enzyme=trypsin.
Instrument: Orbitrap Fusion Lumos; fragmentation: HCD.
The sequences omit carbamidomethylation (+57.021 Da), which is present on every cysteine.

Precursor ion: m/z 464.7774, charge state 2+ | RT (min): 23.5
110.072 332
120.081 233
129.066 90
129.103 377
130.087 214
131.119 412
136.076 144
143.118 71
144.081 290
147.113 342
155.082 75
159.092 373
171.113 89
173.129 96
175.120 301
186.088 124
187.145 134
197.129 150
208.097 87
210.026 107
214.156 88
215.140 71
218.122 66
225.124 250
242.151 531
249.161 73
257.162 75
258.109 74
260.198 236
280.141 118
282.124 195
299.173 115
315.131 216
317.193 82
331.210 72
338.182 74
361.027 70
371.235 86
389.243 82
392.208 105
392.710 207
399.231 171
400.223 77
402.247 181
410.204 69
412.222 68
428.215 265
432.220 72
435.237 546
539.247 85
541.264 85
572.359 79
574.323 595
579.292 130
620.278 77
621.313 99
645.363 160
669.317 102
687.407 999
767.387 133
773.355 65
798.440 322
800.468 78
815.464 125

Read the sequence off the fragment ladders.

The 2+ precursor ion, m/z 464.7774, has neutral mass 927.540 Da.

Start at 19.018 (water plus a proton) and follow the y series from the C-terminus:
y1 147.113: +128.095 = K
y2 260.198: +113.085 = L/I
y3 389.243: +129.045 = E
y5 574.323: +185.080 = possibly A + N, or G + Q (order not shown)
y6 687.407: +113.084 = L/I
y7 815.464: +128.057 = Q
Between the last y ion and the whole peptide (MH+): 113.08 = L/I

These singly charged ions give only part of the sequence: LQL<185.080>ELK. L is written for L/I.

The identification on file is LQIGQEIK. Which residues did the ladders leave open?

185.080 = GQ (calculated 185.080)
Peptide mass: 927.539 Da (calculated).

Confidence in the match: 98%
Matched peaks: 147.113 y1, 260.198 y2, 389.243 y3, 574.323 y5, 687.407 y6, 815.464 y7, 242.151 b2, 129.103 y1-H2O, 130.087 y1-NH3, 371.235 y3-H2O, 798.440 y7-NH3, 399.231 y7-H2O^2, 225.124 b2-NH3, 214.156 a2, 299.173 int QIG, 315.131 int GQE, 428.215 int IGQE